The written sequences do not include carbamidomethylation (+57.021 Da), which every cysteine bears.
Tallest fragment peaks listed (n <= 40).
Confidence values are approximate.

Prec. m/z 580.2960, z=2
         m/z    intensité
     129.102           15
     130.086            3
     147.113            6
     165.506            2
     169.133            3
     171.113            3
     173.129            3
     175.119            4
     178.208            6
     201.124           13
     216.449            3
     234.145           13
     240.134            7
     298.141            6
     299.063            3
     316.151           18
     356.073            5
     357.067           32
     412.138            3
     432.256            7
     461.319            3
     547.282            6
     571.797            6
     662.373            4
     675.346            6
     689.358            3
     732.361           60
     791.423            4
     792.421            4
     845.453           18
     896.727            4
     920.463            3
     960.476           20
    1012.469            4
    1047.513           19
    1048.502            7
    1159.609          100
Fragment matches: y1-H2O = 129.102; y1-NH3 = 130.086; y1 = 147.113; y2 = 234.145; b2 = 240.134; y6 = 662.373; y7 = 791.423; y8 = 920.463
Rank 1: [Gln->pyro-Glu]-QKEESDILSK 90%
Calculated monoisotopic mass: 1158.5768 Da; Precursor mass error: +0.5 ppm; Share of listed intensity explained: 13%; Bond coverage: 5 of 9; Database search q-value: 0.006; Order not shown by the fragments: Q1-K2, S5-L8

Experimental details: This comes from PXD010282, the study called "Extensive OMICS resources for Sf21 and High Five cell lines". Species listed for the study: Spodoptera frugiperda and Trichoplusia ni. The sample: strain: High Five; material: cells; extract: tryptic peptides, high pH reversed-phase prefractionated; method: MaxQuant Andromeda peak list, HCD FTMS. Digestion was done with trypsin. These are deconvoluted peaks, so an ion of higher charge, the precursor included, can appear at its 1+ m/z.